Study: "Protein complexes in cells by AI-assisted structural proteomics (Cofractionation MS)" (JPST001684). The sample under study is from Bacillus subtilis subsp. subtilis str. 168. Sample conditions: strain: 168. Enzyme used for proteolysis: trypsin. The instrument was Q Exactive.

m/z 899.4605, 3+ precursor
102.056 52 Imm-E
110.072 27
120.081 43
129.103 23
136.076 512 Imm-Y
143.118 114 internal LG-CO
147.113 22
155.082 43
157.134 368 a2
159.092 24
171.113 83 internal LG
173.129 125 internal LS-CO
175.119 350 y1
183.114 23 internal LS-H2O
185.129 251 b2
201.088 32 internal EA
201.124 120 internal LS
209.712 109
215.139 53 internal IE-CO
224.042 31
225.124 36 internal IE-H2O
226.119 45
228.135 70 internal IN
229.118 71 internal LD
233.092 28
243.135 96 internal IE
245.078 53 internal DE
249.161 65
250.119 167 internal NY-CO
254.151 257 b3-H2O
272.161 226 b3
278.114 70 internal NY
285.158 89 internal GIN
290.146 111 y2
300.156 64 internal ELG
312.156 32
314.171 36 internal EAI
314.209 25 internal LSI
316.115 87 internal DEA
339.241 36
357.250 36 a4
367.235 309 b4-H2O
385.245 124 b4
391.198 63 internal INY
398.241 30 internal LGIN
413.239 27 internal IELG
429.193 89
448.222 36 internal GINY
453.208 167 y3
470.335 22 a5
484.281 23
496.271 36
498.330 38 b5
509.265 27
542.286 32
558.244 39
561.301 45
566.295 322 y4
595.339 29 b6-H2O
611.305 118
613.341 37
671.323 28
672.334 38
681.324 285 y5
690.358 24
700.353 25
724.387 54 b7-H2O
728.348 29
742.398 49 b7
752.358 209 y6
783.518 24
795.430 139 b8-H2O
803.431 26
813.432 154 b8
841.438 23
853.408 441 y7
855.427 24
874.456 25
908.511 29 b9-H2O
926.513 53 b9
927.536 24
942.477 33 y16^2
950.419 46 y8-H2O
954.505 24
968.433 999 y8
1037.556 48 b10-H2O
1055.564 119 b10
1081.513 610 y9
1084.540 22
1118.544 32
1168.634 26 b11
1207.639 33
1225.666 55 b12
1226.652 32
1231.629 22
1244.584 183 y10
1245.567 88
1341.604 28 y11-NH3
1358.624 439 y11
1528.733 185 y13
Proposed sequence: ALSILDEAIELGINYLDTADLYDR (near certain, 99%)
Monoisotopic mass: 2695.3592 Da | Mass error: +0.2 ppm | Intensity explained: 85% | Bonds covered: 21 of 23 | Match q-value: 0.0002 | Protein match: Uncharacterized oxidoreductase YqkF (yqkF, P54569) | Organism: Bacillus subtilis | Precursor neutral mass: 2695.360 Da | Order taken from the database: A1-L2, D6-E7